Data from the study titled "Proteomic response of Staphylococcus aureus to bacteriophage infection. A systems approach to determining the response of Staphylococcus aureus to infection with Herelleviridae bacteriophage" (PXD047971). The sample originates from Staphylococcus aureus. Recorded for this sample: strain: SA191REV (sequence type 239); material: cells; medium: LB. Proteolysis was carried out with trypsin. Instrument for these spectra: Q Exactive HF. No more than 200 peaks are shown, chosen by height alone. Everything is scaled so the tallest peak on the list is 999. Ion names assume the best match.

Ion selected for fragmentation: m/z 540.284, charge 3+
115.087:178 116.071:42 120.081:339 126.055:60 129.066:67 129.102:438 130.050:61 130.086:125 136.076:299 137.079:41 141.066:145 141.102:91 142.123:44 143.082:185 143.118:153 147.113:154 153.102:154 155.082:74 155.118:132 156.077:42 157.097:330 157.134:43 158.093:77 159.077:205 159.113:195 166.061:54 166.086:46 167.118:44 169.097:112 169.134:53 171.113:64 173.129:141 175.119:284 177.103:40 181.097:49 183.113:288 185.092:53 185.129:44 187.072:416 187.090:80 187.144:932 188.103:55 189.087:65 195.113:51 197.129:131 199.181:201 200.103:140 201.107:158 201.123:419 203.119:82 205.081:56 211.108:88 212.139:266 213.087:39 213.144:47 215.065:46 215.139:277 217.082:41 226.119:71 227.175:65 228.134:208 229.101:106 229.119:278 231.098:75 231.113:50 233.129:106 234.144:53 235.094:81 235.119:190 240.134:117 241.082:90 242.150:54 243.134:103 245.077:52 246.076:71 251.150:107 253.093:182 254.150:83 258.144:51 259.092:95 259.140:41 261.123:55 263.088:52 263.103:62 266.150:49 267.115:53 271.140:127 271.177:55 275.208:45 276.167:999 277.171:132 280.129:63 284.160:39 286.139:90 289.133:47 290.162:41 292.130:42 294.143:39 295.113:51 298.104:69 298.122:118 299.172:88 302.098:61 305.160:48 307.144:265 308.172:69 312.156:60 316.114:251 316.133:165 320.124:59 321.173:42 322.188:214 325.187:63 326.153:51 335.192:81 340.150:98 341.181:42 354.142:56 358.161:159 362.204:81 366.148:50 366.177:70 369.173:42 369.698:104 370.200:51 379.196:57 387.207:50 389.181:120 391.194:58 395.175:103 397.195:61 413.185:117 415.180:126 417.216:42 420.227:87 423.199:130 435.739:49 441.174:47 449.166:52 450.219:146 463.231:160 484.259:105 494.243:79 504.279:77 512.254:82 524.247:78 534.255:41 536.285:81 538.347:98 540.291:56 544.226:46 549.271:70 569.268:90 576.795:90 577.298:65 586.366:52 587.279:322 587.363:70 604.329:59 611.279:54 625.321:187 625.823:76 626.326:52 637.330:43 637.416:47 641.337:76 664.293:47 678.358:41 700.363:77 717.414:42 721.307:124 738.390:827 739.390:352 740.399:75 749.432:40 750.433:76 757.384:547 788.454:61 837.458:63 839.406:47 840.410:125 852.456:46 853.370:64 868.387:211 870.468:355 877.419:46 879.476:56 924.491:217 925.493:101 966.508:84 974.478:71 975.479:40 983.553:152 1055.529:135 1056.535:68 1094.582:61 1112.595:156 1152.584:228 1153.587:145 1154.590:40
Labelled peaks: y2 (276.167); y6 (738.390); y6+i (739.390); y1 (175.119); y10 (1152.584); y8 (924.491); int(AVG) (228.134); y11(2+) (625.321); b2 (143.082); a2 (115.087); int(PMS) (316.133); int(PHLD) (463.231); y10+i (1153.587); y9 (1055.529); y2+i (277.171); int(PMS-H2O) (298.122); int(PPMS) (413.185); y6(2+) (369.698); y8+i (925.493); y10(2+) (576.795); b4 (299.172); int(PPMSV) (512.254); y4 (504.279); y1-NH3 (158.093); y11(2+)+i (625.823); y5 (641.337); y6+2i (740.399); int(GAP) (226.119); int(HLD) (366.177); y9+i (1056.535); y10(2+)+i (577.298); int(VGAP) (325.187); y7 (837.458); y3 (391.194); a4 (271.177); b3 (242.150); y11(2+)+2i (626.326); y6(2+)+i (370.200); int(PPM) (326.153); int(APP) (266.150); y5(2+) (321.173); y2-NH3 (259.140); y10+2i (1154.590); int(SVP) (284.160)
Peptide call: AAVGAPPMSVPHLDTR
Certainty: 0.99
Alternatives: none
Chemical formula: C70H115N21O21S
Calculated mass: 1617.8297 Da
Matched intensity: 27%
Backbone bonds with an ion: 14 of 15
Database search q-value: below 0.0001